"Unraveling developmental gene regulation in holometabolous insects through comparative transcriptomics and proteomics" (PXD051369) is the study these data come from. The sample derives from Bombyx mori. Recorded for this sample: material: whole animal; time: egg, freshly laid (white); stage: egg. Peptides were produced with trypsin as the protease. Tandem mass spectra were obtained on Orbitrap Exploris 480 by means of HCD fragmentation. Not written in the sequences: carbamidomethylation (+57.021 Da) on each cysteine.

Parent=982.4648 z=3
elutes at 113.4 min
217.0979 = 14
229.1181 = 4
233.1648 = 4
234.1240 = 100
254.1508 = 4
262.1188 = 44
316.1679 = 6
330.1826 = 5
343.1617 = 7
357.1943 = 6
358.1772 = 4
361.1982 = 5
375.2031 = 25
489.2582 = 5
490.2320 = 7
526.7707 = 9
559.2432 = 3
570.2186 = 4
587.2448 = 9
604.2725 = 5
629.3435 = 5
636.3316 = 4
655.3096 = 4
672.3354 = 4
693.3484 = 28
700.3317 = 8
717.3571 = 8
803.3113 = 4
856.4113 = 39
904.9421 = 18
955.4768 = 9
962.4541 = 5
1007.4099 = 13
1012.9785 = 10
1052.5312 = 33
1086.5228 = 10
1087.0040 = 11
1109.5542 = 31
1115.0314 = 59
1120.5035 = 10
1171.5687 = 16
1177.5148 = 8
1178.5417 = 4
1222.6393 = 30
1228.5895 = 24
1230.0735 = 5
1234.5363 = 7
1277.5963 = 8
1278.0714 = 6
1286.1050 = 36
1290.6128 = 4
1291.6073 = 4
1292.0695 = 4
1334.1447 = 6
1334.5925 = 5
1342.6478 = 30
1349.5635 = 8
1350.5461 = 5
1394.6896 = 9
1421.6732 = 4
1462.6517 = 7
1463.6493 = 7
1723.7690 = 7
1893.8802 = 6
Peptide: NFLDNLGFTDREEGDLGPVYGFQWR (confident)
PTMs: none; Precursor mass error: -1.8 ppm; Share of listed intensity explained: 81%; Bond coverage: 19 of 24; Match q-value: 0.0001; Protein's organism: Bombyx mori
Labelled peaks: 234.1240 a2 | 1115.0314 y19²⁺ | 262.1188 b2 | 856.4113 y6 | 1286.1050 y22²⁺ | 1052.5312 y8 | 1109.5542 y9 | 1222.6393 y10 | 1342.6478 y23²⁺ | 693.3484 y5 | 375.2031 b3 | 1228.5895 y21²⁺ | 904.9421 y15²⁺ | 1171.5687 y20²⁺ | 1012.9785 y17²⁺ | 1120.5035 b10-NH3 | 1086.5228 y18²⁺ | 587.2448 b5-NH3 | 1394.6896 y12 | 955.4768 y7 | 526.7707 y8²⁺ | 1277.5963 y22-NH3²⁺ | 700.3317 b6-NH3 | 717.3571 b6 | 490.2320 b4 | 1723.7690 b15 | 343.1617 int LDN | 1334.1447 y23-NH3²⁺ | 357.1943 b3-H2O | 1893.8802 b17 | 361.1982 y2 | 489.2582 y3 | 604.2725 b5 | 962.4541 y16²⁺ | 254.1508 int GPV | 229.1181 int LD | 636.3316 y4 | 358.1772 b3-NH3